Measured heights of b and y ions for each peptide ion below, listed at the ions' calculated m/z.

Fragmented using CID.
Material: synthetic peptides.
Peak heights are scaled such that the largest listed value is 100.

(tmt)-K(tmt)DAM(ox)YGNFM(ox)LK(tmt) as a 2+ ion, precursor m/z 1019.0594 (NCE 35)
376.276 13 y1+
489.360 6 y2+
559.299 3 y7++
587.428 14 b1+
636.395 4 y3+
701.365 15 b8++
702.455 100 b2+
773.492 8 b3+
774.883 5 b9++
783.464 4 y4+
831.425 7 b10++
897.507 2 y5+
920.528 9 b4+
1083.591 8 b5+
1117.591 7 y7+
1140.612 4 b6+
1254.655 7 b7+
1264.627 2 y8+
1335.664 47 y9+
1401.724 6 b8+
1450.691 5 y10+
1548.759 6 b9+
1661.843 13 b10+

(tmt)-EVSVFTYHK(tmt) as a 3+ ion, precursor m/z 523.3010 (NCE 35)
257.171 71 y2++
338.703 28 y3++
359.213 6 b1+
376.276 100 y1+
389.226 18 y4++
458.281 5 b2+
462.761 8 y5++
512.295 6 y6++
513.335 82 y2+
545.313 13 b3+
555.811 2 y7++
596.814 13 b8++
605.345 14 y8++
644.382 56 b4+
676.398 29 y3+
777.446 13 y4+
791.450 33 b5+
892.498 34 b6+
924.514 2 y5+
1055.561 17 b7+

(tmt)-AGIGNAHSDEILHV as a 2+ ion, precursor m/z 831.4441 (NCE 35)
255.145 12 y2+
301.207 6 b1+
358.229 8 b2+
368.229 7 y3+
425.740 6 b7++
469.256 7 b8++
471.313 19 b3+
475.241 2 y8++
481.313 3 y4+
526.770 17 b9++
528.334 12 b4+
567.781 2 y10++
591.291 81 b10++
610.356 7 y5+
642.377 13 b5+
647.833 100 b11++
681.344 3 y13++
704.375 75 b12++
713.414 12 b6+
725.383 5 y6+
772.905 6 b13++
812.415 5 y7+
850.473 9 b7+
937.505 4 b8+
949.474 4 y8+
1020.511 2 y9+
1052.532 17 b9+
1134.554 1 y10+
1181.575 6 b10+
1191.575 2 y11+
1294.659 12 b11+
1407.743 15 b12+

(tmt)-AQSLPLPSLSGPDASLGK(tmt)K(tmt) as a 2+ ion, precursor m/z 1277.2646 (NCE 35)
376.276 3 y1+
429.266 12 b2+
516.298 31 b3+
629.382 64 b4+
665.908 2 y9++
709.424 3 y10++
726.435 14 b5+
733.534 3 y2+
765.966 2 y11++
790.555 20 y3+
839.519 61 b6+
858.009 27 y13++
903.639 9 y4+
936.572 2 b7+
963.077 41 y15++
990.671 16 y5+
1019.619 9 y16++
1023.604 9 b8+
1061.708 91 y6+
1063.135 33 y17++
1089.630 9 b18++
1127.165 8 y18++
1136.688 16 b9+
1176.735 6 y7+
1223.720 19 b10+
1330.809 28 y9+
1417.842 38 y10+
1492.821 50 b13+
1530.926 9 y11+
1563.858 6 b14+
1617.958 6 y12+
1650.890 5 b15+
1715.010 100 y13+
1763.974 6 b16+
1820.996 2 b17+
1828.094 3 y14+
1925.147 94 y15+

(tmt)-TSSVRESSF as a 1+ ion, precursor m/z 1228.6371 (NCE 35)
418.250 28 b2+
469.193 2 y4+
505.282 58 b3+
604.350 92 b4+
625.294 33 y5+
724.362 53 y6+
760.451 100 b5+
811.394 47 y7+
889.494 92 b6+
898.427 53 y8+
976.526 57 b7+
1063.558 97 b8+

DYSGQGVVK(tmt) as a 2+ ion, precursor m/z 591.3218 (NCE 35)
279.098 2 b2+
366.130 4 b3+
376.276 55 y1+
380.250 2 y5++
408.761 4 y6++
423.151 2 b4+
452.277 17 y7++
475.344 100 y2+
533.808 6 y8++
551.210 21 b5+
574.413 15 y3+
608.231 5 b6+
631.434 36 y4+
707.299 49 b7+
759.493 4 y5+
806.368 33 b8+
816.514 6 y6+
903.546 2 y7+

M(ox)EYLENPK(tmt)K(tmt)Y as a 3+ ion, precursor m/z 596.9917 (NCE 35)
277.085 14 b2+
440.149 29 b3+
448.802 4 y3++
497.328 67 y4++
539.339 8 y2+
553.233 15 b4+
554.350 45 y5++
618.871 53 y6++
625.818 1 b8++
675.413 75 y7++
682.275 10 b5+
756.945 100 y8++
796.318 10 b6+
821.466 8 y9++

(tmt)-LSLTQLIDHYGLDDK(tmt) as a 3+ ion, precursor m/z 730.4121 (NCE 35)
343.254 9 b1+
360.210 1 y4++
376.276 48 y1+
430.286 4 b2+
470.253 3 y6++
491.303 34 y2+
538.782 39 y7++
543.370 8 b3+
596.296 12 y8++
606.330 30 y3+
625.869 59 b9++
644.418 12 b4+
652.838 12 y9++
707.401 58 b10++
709.380 49 y10++
719.414 20 y4+
735.911 10 b11++
772.477 24 b5+
773.409 10 y11++
776.435 100 y5+
792.453 14 b12++
823.933 2 y12++
849.967 41 b13++
880.475 3 y13++
885.561 25 b6+
907.480 42 b14++
923.991 8 y14++
939.498 72 y6+
998.645 28 b7+
1076.557 8 y7+
1113.672 54 b8+
1191.584 10 y8+
1250.731 3 b9+
1304.668 6 y9+

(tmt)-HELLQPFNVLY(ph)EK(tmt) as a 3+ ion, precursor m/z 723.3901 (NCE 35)
248.639 2 b2++
305.182 1 b3++
361.724 3 b4++
367.229 2 b1+
376.276 54 y1+
425.753 8 b5++
431.220 20 y4++
474.279 8 b6++
480.754 7 y5++
496.272 6 b2+
505.318 38 y2+
537.775 10 y6++
547.813 9 b7++
604.835 44 b8++
609.356 20 b3+
611.310 10 y7++
654.369 87 b9++
659.836 84 y8++
710.911 100 b10++
748.348 50 y3+
780.407 4 y10++
832.426 34 b11++
836.949 4 y11++
850.498 78 b5+
861.432 71 y4+
896.947 23 b12++
901.471 5 y12++
947.551 5 b6+
960.500 17 y5+
1074.543 7 y6+
1094.620 6 b7+
1208.662 3 b8+
1221.612 1 y7+
1307.731 8 b9+
1318.665 4 y8+

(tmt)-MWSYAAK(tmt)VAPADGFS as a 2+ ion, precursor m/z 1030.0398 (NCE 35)
361.211 2 b1+
547.290 3 b2+
593.257 8 y6+
634.322 5 b3+
648.862 8 b7++
664.294 4 y7+
698.397 25 b8++
733.915 43 b9++
782.442 2 b10++
797.385 4 b4+
817.960 7 b11++
868.422 6 b5+
875.474 100 b12++
903.984 5 b13++
939.460 6 b6+
977.518 27 b14++
1120.620 3 y9+
1191.657 3 y10+
1262.694 3 y11+
1296.718 7 b7+
1395.786 10 b8+
1425.758 1 y12+
1466.823 16 b9+
1512.790 2 y13+
1698.869 2 y14+

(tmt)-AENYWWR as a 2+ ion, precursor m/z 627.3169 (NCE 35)
301.207 13 b1+
361.198 8 y2+
430.250 31 b2+
544.293 24 b3+
547.278 10 y3+
707.356 73 b4+
710.341 9 y4+
824.384 40 y5+
893.435 100 b5+
953.426 18 y6+
1079.515 37 b6+

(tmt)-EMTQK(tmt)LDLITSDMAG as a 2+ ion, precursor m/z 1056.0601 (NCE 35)
359.213 2 b1+
490.253 1 b2+
581.224 1 y6+
652.868 46 b7++
709.410 19 b8++
719.360 2 b4+
765.952 27 b9++
807.392 10 y8+
816.476 11 b10++
859.992 3 b11++
917.505 100 b12++
983.026 36 b13++
1018.544 47 b14++
1035.503 2 y10+
1076.617 2 b5+
1189.702 3 b6+
1304.728 10 b7+
1392.761 2 y11+
1417.812 4 b8+
1530.897 5 b9+

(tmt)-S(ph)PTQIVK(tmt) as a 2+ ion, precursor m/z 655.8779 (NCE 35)
376.276 26 y1+
397.169 47 b1+
457.797 2 y6++
475.344 19 y2+
588.428 20 y3+
595.269 1 b3+
716.487 9 y4+
723.328 5 b4+
817.534 2 y5+
836.412 9 b5+
914.587 100 y6+
935.480 13 b6+